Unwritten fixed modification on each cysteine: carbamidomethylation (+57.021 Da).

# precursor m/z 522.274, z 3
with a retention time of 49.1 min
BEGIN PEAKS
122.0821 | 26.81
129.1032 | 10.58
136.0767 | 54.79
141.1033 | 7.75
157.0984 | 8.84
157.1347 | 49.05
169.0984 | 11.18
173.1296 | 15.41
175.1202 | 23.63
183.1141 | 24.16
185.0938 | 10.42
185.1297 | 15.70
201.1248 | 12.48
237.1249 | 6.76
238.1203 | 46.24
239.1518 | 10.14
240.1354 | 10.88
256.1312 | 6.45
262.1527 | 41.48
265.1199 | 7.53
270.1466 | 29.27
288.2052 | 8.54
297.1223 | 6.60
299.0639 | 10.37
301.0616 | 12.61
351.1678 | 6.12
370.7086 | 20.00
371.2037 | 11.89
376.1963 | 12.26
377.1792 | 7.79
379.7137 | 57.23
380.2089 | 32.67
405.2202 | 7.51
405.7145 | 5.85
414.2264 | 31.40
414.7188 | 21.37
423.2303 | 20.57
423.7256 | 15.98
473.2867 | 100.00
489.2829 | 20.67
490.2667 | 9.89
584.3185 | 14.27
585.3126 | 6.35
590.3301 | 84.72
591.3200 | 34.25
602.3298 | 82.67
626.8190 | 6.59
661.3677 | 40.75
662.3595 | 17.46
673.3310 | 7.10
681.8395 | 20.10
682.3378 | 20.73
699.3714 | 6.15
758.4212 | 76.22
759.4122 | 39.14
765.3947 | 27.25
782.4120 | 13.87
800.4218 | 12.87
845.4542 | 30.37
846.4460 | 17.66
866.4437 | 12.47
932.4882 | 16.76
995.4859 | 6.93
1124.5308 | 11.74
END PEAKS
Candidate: ALQKEETYEGQIR, firm
Elemental formula: C67H109N19O24
Monoisotopic mass: 1563.7893 Da
Share of listed intensity explained: 33%
Cleavages seen: 10 of 12
Protein's organism: Ixodes scapularis
Peak identities: 175.1202 is y1 | 288.2052 is y2 | 473.2867 is y4 | 602.3298 is y5 | 765.3947 is y6 | 866.4437 is y7 | 995.4859 is y8 | 1124.5308 is y9 | 626.8190 is y10++ | 185.1297 is b2 | 699.3714 is b6 | 800.4218 is b7 | 584.3185 is y5-H2O | 681.8395 is y11-H2O++ | 782.4120 is b7-H2O | 157.1347 is a2 | 136.0767 is Imm-Y | 682.3378 is y11-H2O++ isotope

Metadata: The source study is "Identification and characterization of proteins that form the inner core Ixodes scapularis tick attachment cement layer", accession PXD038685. Organisms in this study: Ixodes scapularis and Oryctolagus cuniculus. Sample details: extract: urea protein extract, trypsin digest. The peptides come from proteins digested with trypsin. The instrument used was Q Exactive HF.